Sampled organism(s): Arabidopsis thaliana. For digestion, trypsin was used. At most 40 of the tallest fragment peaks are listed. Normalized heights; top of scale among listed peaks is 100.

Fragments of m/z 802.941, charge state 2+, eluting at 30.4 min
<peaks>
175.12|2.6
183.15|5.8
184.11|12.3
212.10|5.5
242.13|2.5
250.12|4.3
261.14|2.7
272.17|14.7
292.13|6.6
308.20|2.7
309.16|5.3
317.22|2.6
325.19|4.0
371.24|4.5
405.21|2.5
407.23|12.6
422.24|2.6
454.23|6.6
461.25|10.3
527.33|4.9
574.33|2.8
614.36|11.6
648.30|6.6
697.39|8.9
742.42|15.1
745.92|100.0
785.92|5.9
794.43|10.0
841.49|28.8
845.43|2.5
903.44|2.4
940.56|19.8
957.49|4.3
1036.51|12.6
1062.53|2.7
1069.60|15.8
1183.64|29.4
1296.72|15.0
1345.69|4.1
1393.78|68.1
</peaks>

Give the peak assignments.
mz,ion
175.12,y(1) +R
272.17,y(2) +P
371.24,y(3) +V
527.33,y(5) +GV
614.36,y(6) +S
742.42,y(7) +Q
841.49,y(8) +V
940.56,y(9) +V
1069.60,y(10) +E
1183.64,y(11) +N
1296.72,y(12) +I
1393.78,y(13) +P
697.39,y(13)²⁺
745.92,y(14)²⁺ +P
212.10,b(2) +NP
309.16,b(3) +P
422.24,b(4) +I
292.13,b(3)-NH3
405.21,b(4)-NH3
648.30,b(6)-NH3
184.11,a(2)
794.43,parent-NH3²⁺
308.20,internal PPI
325.19,internal PIN
454.23,internal PINE

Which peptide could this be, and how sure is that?
NPPINEVVQSGVVPR (99%)

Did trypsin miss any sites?
None.